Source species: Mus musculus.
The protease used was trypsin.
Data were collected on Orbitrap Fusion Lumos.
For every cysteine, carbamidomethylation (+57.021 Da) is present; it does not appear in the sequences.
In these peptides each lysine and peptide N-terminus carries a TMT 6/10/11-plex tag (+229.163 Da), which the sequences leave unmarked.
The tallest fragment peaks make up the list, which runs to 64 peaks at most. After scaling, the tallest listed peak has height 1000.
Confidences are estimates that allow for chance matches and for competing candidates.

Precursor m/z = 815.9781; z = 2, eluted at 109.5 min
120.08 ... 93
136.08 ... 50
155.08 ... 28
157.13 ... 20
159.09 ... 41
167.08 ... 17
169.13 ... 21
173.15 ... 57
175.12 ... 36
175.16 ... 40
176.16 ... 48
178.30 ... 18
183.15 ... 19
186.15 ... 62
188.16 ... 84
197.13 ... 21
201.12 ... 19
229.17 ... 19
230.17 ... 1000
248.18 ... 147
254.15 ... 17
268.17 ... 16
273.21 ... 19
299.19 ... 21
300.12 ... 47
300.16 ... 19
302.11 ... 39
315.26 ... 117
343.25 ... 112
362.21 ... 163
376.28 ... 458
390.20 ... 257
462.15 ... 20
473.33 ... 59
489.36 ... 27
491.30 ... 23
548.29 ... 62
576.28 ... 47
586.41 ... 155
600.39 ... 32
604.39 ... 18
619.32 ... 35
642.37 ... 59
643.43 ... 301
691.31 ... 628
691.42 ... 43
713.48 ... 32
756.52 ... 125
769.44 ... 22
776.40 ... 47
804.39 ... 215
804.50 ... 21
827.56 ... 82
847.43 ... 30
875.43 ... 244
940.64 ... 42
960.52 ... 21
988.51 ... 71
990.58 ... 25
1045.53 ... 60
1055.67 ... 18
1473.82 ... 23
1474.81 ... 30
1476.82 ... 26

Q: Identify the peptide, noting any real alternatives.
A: {"CWDIALGPLK": "99%"}

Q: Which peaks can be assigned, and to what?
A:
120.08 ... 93 ?
136.08 ... 50 ?
155.08 ... 28 GP internal
157.13 ... 20 ?
159.09 ... 41 imm(W)
167.08 ... 17 ?
169.13 ... 21 ?
173.15 ... 57 ?
175.12 ... 36 ?
175.16 ... 40 ?
176.16 ... 48 ?
178.30 ... 18 ?
183.15 ... 19 ?
186.15 ... 62 ?
188.16 ... 84 ?
197.13 ... 21 ?
201.12 ... 19 ?
229.17 ... 19 ?
230.17 ... 1000 cleaved tag
248.18 ... 147 ?
254.15 ... 17 ?
268.17 ... 16 LGP internal
273.21 ... 19 ?
299.19 ... 21 ?
300.12 ... 47 ?
300.16 ... 19 DIA internal
302.11 ... 39 WD internal
315.26 ... 117 ?
343.25 ... 112 ?
362.21 ... 163 a1
376.28 ... 458 y1
390.20 ... 257 b1
462.15 ... 20 ?
473.33 ... 59 ?
489.36 ... 27 y2
491.30 ... 23 ?
548.29 ... 62 a2
576.28 ... 47 b2
586.41 ... 155 y3
600.39 ... 32 ?
604.39 ... 18 ?
619.32 ... 35 ?
642.37 ... 59 ?
643.43 ... 301 y4
691.31 ... 628 b3
691.42 ... 43 ?
713.48 ... 32 ?
756.52 ... 125 y5
769.44 ... 22 ?
776.40 ... 47 a4
804.39 ... 215 b4
804.50 ... 21 ?
827.56 ... 82 y6
847.43 ... 30 a5
875.43 ... 244 b5
940.64 ... 42 y7
960.52 ... 21 a6
988.51 ... 71 b6
990.58 ... 25 ?
1045.53 ... 60 b7
1055.67 ... 18 y8
1473.82 ... 23 ?
1474.81 ... 30 ?
1476.82 ... 26 ?